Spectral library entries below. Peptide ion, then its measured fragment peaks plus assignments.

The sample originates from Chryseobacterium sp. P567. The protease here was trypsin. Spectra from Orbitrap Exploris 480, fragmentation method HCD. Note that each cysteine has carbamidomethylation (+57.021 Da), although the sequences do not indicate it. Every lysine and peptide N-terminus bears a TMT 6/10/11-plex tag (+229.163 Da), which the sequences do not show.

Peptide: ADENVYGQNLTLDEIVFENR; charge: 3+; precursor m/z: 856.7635
136.075:60% = imm(Y)
175.119:12% = y1
186.087:9% = int. GQ
187.144:6% = int. LT-CO
200.139:5% = int. NL-CO
202.077:11%
215.139:6% = int. LT
221.092:5% = int. YG
226.082:5%
228.134:5% = int. NL
229.118:3% = int. LD
238.118:6%
243.108:5% = int. QN
245.076:5% = int. DE
255.108:4%
272.135:9% = y2-NH3
283.103:7%
289.162:21% = y2
294.144:3%
300.130:6% = int. GQN
301.206:3% = b1
311.171:5%
312.154:3% = int. TLD-H2O
330.164:6% = int. TLD
349.151:6% = int. YGQ
358.161:6% = int. LDE
379.697:6%
413.213:3% = int. GQNL
416.234:11% = b2
418.204:9% = y3
459.208:3% = int. TLDE
461.229:5%
463.194:3% = int. YGQN
545.276:11% = b3
548.245:4% = y4-NH3
553.276:4%
565.272:30% = y4
602.278:5%
610.790:9%
631.324:5% = a4
659.319:69% = b4
664.340:26% = y5
667.332:13%
700.339:3%
709.344:4%
730.392:25% = a5
757.385:3%
758.387:100% = b5
777.423:16% = y6
888.455:5% = y7-H2O
893.455:6% = a6
906.466:22% = y7
921.449:43% = b6
978.470:21% = b7
995.494:3%
1021.493:35% = y8
1078.533:3% = a8
1106.531:17% = b8
1134.577:27% = y9
1220.573:12% = b9
1235.625:38% = y10
1333.662:3% = b10
1348.710:7% = y11
1462.756:5% = y12
Match confidence: 0.99